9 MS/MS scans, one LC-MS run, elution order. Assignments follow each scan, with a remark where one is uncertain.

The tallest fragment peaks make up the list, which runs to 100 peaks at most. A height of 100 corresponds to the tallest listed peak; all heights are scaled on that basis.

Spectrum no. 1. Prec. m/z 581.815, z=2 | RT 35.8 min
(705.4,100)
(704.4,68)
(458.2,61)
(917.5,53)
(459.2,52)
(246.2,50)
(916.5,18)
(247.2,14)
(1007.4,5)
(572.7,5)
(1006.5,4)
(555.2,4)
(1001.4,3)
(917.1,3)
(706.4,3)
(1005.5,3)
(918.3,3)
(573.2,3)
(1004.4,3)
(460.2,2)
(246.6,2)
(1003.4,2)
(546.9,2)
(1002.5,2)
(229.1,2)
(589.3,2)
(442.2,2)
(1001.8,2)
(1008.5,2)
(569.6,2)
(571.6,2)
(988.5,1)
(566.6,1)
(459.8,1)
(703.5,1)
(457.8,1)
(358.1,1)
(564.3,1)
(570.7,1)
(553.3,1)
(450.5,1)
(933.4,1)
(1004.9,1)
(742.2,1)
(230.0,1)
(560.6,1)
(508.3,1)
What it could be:
1. [+304.2071]-GAGVDPDAR via the M+1 peak: 25%
2. something else: 75%
Marked peaks: y2 = 246.2, y4 = 458.2, y5-H2O = 555.2, y5 = 573.2, b5 = 704.4, b7 = 916.5

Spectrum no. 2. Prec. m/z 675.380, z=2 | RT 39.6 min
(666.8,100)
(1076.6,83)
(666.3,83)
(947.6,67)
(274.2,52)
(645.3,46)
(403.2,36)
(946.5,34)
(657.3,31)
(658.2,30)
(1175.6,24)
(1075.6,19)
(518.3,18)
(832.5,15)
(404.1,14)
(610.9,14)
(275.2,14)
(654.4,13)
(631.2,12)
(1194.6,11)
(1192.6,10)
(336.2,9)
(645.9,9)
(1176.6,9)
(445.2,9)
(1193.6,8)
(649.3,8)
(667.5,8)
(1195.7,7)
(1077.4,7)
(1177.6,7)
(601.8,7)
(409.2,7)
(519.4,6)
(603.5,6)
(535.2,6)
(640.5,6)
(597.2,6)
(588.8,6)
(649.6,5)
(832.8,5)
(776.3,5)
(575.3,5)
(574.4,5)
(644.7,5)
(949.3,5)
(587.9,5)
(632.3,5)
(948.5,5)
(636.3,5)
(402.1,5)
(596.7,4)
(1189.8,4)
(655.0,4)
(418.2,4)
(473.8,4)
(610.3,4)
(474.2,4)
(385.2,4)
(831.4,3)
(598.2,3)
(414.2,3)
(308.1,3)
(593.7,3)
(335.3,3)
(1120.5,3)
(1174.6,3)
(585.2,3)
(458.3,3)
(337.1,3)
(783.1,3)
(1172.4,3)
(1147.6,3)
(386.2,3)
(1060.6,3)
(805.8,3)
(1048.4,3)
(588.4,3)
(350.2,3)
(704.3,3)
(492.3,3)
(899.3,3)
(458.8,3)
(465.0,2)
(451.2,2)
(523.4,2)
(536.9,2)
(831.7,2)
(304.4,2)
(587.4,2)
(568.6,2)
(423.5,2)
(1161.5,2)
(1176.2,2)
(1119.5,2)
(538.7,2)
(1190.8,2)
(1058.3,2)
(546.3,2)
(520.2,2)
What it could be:
1. [+304.2071]-LRAGEDEVR via the M+1 peak: 98%
Mods: a TMTpro tag on the N-terminus
Explained intensity: 39%
Marked peaks: y2 = 274.2, y3-H2O = 385.2, y3 = 403.2, b1 = 418.2, y4 = 518.3, y4 M+1 = 519.4, b2 = 574.4, b3 = 645.3, precursor-H2O^2 = 666.3, precursor-NH3^2 = 666.8, y6 = 704.3, b6 = 946.5, b7 = 1075.6, b8 = 1174.6

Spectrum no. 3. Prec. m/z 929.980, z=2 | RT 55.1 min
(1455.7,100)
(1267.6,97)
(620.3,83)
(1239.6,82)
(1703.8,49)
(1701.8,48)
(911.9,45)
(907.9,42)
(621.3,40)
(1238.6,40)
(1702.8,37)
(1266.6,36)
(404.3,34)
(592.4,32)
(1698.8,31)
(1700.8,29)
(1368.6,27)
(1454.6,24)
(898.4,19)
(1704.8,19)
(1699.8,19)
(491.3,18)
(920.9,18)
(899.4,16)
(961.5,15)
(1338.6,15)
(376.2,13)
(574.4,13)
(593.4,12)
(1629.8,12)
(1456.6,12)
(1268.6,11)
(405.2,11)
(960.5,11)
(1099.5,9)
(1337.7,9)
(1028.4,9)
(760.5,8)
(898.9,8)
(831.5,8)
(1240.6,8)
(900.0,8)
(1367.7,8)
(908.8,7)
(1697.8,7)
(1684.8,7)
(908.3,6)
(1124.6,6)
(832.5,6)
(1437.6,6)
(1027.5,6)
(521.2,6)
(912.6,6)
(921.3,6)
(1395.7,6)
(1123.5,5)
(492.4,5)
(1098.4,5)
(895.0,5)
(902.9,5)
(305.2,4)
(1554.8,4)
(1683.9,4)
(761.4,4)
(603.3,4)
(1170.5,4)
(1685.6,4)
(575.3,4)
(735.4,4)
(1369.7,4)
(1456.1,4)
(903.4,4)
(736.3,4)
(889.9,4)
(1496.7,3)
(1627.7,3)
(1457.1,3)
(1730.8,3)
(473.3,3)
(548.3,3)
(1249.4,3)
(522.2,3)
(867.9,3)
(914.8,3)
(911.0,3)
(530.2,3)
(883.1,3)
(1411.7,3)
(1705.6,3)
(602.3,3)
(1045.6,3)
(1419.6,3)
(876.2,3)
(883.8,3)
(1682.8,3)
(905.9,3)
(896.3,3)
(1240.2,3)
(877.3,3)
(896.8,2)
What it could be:
1. [+304.2071]-VSTPAAEYDVGTTSR via the M+1 peak: 99%
Mods: a TMTpro tag on the N-terminus
Explained intensity: 33%
Marked peaks: a1 = 376.2, b1 = 404.3, b1 M+1 = 405.2, b2-H2O = 473.3, b2 = 491.3, b2 M+1 = 492.4, y5 = 521.2, b3-H2O = 574.4, b3 = 592.4, b3 M+1 = 593.4, y6-H2O = 602.3, y6-NH3 = 603.3, y6 = 620.3, y6 M+1 = 621.3, y7 = 735.4, b5 = 760.5, b5 M+1 = 761.4, b6 = 831.5, y8 = 898.4, b7 = 960.5, y9 = 1027.5, b8 = 1123.5, b9 = 1238.6, y12 = 1266.6, b10 = 1337.7, y13 = 1367.7, y14-NH3 = 1437.6, y14 = 1454.6, b14 = 1683.9

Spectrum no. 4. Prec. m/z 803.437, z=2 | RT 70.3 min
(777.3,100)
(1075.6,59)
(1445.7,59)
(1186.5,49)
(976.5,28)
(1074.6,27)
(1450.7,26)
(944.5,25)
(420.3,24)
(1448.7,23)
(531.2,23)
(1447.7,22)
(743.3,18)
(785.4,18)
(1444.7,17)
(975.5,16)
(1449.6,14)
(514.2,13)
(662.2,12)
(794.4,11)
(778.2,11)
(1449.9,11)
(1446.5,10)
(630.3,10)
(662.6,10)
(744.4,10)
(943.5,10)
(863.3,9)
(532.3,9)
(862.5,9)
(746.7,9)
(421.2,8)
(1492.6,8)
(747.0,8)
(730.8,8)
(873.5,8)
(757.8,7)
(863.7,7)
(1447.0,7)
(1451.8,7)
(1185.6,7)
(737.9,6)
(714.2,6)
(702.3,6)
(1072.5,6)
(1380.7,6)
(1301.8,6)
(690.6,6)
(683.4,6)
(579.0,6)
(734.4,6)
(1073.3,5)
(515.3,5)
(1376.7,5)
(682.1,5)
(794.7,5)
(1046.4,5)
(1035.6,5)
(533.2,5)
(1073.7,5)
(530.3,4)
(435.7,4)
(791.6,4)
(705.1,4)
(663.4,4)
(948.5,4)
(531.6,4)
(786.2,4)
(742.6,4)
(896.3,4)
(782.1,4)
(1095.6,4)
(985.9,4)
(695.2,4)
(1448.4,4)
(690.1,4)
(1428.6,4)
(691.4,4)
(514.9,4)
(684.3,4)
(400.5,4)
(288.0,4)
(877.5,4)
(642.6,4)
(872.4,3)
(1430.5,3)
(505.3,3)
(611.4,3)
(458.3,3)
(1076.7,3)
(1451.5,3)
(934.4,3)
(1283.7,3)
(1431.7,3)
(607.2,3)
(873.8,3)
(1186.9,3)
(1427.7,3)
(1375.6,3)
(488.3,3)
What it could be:
1. [+304.2071]-DLEAEIVPVC[+57.0215]R via the M+1 peak: 99%
Mods: a TMTpro tag on the N-terminus and carbamidomethylation on C10
Explained intensity: 20%
Marked peaks: b1 = 420.3, b1 M+1 = 421.2, a2 = 505.3, y4-NH3 = 514.2, y4 = 531.2, y5 = 630.3, b3 = 662.2, y6 = 743.3, y6 M+1 = 744.4, b5 = 862.5, y7 = 872.4, y8 = 943.5, b6 = 975.5, y9 = 1072.5, b7 = 1074.6, y10 = 1185.6

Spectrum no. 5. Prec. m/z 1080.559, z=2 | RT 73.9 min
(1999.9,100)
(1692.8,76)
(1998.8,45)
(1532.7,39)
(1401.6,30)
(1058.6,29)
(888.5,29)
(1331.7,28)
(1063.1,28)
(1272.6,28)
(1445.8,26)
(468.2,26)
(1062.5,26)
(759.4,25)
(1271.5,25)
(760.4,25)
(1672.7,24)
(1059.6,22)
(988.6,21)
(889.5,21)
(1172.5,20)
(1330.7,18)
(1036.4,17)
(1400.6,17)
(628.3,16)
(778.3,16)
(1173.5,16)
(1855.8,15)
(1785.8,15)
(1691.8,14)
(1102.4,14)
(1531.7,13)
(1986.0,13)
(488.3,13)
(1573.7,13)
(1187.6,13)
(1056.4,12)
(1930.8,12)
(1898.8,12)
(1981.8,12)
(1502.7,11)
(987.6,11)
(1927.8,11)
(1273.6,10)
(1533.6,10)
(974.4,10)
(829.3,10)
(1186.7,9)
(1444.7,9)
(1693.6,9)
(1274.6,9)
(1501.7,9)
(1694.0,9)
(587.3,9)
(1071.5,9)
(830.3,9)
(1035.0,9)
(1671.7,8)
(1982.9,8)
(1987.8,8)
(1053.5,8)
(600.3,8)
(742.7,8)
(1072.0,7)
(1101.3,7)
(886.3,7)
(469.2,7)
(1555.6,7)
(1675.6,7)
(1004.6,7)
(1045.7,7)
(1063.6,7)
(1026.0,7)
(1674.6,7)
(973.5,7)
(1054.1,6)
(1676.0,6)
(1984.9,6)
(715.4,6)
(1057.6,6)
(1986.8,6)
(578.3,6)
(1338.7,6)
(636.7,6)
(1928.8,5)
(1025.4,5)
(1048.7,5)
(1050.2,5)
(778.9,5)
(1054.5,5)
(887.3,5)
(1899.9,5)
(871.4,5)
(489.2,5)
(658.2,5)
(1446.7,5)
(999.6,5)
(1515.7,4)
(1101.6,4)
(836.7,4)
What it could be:
1. [+304.2071]-YC[+57.0215]SN[+0.9840]GSQAVETAVLLSR: 80%
2. [+304.2071]-YC[+57.0215]SNGSQ[+0.9840]AVETAVLLSR: 10%
Marked peaks under the best match: b1 = 468.2, b1 M+1 = 469.2, y4 = 488.3, y4 M+1 = 489.2, y5 = 587.3, a2 = 600.3, b2 = 628.3, y6 = 658.2, b3 = 715.4, y7 = 759.4, y8-NH3 = 871.4, b5 = 887.3, y8 = 888.5, y8 M+1 = 889.5, b6 = 974.4, y9 = 987.6, y10 = 1058.6, y10 M+1 = 1059.6, precursor-H2O^2 = 1071.5, b7 = 1102.4, y11 = 1186.7, b9 = 1272.6, y12 = 1273.6, y12 M+1 = 1274.6, y13 = 1330.7, b10 = 1401.6, y14 = 1445.8, y14 M+1 = 1446.7, b11 = 1502.7, y15-NH3 = 1515.7, y15 = 1532.7, y15 M+1 = 1533.6, b12-H2O = 1555.6, b12 = 1573.7, b13 = 1672.7, y16 = 1692.8, b14 = 1785.8, b15 = 1898.8, b15 M+1 = 1899.9, b16 = 1986.0, b16 M+1 = 1986.8

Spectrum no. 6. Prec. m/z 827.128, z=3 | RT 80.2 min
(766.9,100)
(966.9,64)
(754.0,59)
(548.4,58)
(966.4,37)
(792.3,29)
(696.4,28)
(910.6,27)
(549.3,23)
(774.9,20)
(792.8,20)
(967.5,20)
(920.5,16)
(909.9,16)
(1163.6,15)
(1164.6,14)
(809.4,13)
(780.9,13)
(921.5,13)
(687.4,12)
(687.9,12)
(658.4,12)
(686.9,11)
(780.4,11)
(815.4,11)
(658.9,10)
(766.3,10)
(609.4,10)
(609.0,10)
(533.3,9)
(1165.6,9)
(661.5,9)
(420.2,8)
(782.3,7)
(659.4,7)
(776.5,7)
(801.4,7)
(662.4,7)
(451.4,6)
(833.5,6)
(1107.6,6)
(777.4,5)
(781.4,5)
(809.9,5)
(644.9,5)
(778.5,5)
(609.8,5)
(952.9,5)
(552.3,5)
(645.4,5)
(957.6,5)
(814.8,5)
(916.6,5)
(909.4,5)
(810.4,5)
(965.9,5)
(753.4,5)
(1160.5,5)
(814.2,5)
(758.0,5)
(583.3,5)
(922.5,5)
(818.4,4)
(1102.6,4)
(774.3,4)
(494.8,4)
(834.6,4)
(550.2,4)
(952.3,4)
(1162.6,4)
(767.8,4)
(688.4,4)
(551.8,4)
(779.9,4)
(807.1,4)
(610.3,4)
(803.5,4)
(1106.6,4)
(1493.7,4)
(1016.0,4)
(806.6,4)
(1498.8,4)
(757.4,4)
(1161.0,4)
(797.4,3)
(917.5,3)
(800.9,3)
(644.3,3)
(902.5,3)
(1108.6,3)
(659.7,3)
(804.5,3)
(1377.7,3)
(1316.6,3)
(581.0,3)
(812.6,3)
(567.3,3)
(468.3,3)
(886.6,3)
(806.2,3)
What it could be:
1. [+304.2071]-YVHVIADGGVGWSGDLPK[+304.2071] via the M+1 peak: 99%
Mods: a TMTpro tag on the N-terminus and a TMTpro tag on K18
Explained intensity: 25%
Marked peaks: y1 = 451.4, b1 = 468.3, y2 = 548.4, b2 = 567.3, b9^2 = 609.0, b10^2 = 658.4, y3 = 661.5, b11^2 = 686.9, y4 = 776.5, b12^2 = 780.4, b4 = 803.5, y5-H2O = 815.4, y5 = 833.5, y6-H2O = 902.5, b15^2 = 909.9, b5 = 916.6, b5 M+1 = 917.5, y6 = 920.5, b16^2 = 966.4, b7 = 1102.6, y7 = 1106.6, y8 = 1163.6

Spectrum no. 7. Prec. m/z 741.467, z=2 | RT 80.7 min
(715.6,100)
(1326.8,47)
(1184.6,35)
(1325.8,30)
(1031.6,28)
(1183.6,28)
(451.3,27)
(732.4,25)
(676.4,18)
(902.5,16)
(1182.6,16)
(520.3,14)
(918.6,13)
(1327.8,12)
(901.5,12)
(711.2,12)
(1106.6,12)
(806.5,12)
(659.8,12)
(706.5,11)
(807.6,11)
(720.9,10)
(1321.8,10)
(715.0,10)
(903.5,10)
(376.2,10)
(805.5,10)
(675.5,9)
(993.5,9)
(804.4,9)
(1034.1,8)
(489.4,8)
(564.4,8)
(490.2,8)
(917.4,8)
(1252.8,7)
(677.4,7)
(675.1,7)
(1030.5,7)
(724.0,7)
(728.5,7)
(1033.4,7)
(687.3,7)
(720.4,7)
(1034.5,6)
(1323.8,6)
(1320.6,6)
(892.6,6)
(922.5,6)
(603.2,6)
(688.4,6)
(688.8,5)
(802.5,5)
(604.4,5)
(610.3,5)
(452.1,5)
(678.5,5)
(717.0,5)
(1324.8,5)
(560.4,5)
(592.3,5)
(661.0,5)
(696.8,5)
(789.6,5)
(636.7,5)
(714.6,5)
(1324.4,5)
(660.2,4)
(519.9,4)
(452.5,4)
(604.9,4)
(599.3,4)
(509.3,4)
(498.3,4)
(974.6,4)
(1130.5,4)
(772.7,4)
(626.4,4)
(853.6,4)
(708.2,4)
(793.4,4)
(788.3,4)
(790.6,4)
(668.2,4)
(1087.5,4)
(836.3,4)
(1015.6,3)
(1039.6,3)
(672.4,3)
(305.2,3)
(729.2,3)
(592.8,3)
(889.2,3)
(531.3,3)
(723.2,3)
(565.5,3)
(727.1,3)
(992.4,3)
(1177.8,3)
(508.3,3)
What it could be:
1. [+304.2071]-ALADELLK[+304.2071] via the M+1 peak: 85%
2. something else: 15%
Mods: a TMTpro tag on the N-terminus and a TMTpro tag on K8
Explained intensity: 12%
Marked peaks: b1 = 376.2, y1 = 451.3, y1 M+1 = 452.1, b2 = 489.4, b3 = 560.4, y2 = 564.4, y2 M+1 = 565.5, b4 = 675.5, b5 = 804.4, y4 = 806.5, b6 = 917.4, y6-H2O = 974.6, b7 = 1030.5

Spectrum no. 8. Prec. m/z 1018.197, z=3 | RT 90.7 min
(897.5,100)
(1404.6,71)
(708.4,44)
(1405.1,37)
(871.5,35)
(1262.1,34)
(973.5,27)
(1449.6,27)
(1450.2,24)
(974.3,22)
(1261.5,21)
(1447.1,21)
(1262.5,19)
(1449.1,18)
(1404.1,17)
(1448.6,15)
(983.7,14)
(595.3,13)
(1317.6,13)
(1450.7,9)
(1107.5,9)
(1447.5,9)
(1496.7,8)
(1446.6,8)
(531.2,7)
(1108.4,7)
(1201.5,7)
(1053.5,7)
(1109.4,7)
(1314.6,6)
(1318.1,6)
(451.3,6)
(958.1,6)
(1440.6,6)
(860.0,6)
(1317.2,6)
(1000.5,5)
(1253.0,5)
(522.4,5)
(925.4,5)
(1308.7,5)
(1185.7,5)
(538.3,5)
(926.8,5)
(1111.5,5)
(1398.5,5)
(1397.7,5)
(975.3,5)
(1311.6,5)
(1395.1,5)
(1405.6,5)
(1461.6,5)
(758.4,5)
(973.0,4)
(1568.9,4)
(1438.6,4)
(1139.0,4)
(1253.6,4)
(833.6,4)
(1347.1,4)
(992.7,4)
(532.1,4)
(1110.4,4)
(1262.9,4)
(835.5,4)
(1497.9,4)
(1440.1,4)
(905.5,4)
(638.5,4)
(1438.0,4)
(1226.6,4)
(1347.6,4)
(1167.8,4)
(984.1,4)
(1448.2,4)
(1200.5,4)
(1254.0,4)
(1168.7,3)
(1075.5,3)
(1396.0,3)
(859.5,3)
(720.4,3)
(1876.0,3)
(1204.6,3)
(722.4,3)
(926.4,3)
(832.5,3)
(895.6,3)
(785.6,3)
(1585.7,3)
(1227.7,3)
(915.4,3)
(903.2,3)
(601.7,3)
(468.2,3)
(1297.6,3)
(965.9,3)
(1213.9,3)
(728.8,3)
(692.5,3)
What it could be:
1. [+304.2071]-DEGLLAAARPGTLFIDC[+57.0215]STIDVADAR via the M+1 peak: 65%
2. something else: 35%
Marked peaks: b13^2 = 785.6, b5 = 832.5, b16^2 = 973.5, y10 = 1107.5, y10 M+1 = 1108.4, b9 = 1201.5, b21^2 = 1261.5, y12-H2O = 1317.6, b24^2 = 1404.1

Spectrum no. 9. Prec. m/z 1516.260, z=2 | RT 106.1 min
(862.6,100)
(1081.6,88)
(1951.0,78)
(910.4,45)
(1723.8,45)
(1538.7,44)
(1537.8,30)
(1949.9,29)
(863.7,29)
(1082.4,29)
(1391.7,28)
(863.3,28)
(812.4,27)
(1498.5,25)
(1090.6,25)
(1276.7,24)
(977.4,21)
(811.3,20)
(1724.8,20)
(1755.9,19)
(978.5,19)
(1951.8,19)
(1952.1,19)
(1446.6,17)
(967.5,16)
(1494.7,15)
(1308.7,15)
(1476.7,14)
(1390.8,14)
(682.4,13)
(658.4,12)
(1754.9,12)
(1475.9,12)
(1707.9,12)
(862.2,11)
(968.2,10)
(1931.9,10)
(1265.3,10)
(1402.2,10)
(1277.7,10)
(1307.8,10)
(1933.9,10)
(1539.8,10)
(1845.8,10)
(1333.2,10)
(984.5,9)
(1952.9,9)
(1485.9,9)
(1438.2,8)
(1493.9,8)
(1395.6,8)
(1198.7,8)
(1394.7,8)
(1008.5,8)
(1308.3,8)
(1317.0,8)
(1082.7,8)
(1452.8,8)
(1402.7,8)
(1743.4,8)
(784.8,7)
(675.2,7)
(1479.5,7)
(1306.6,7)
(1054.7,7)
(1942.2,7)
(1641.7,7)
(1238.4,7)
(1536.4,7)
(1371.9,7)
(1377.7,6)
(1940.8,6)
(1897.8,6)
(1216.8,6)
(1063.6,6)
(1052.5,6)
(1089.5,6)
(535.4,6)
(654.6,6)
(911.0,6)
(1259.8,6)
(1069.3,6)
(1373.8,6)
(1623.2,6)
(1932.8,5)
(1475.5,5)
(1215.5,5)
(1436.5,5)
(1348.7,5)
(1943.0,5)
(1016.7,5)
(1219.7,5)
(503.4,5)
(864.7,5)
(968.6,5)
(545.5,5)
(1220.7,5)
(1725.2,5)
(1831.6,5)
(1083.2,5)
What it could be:
1. [+304.2071]-TEFEVGNPESVFNGEIDGFLEAGIR via the M+1 peak: 75%
2. [+304.2071]-TEFEVGNPESVFN[+0.9840]GEIDGFLEAGIR: 20%
Marked peaks under the best match: b2 = 535.4, y6 = 658.4, b3 = 682.4, b4 = 811.3, y8 or y16^2 = 862.6, b5 = 910.4, b6 = 967.5, y9 = 977.4, b7-H2O = 1063.6, b7 = 1081.6, y10 = 1090.6, y11 = 1219.7, y11 M+1 = 1220.7, y12 = 1276.7, y12 M+1 = 1277.7, b9 = 1307.8, b10-NH3 = 1377.7, y13 = 1390.8, b10 = 1394.7, b10 M+1 = 1395.6, b11-NH3 = 1476.7, y14 = 1537.8, y16 = 1723.8, y16 M+1 = 1724.8, b13 = 1754.9, y18-H2O = 1931.9, y18-H2O M+1 = 1932.8, b15 = 1940.8, y18 = 1949.9

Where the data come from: Species: Streptomyces formicae. Experimental condition: material: whole-cell biomass; medium: SFM agar; time: 5 days growth. Digested with trypsin. Fragment spectra were generated by CID and measured on Orbitrap Eclipse. Expect fragment mass errors of up to 0.5 m/z.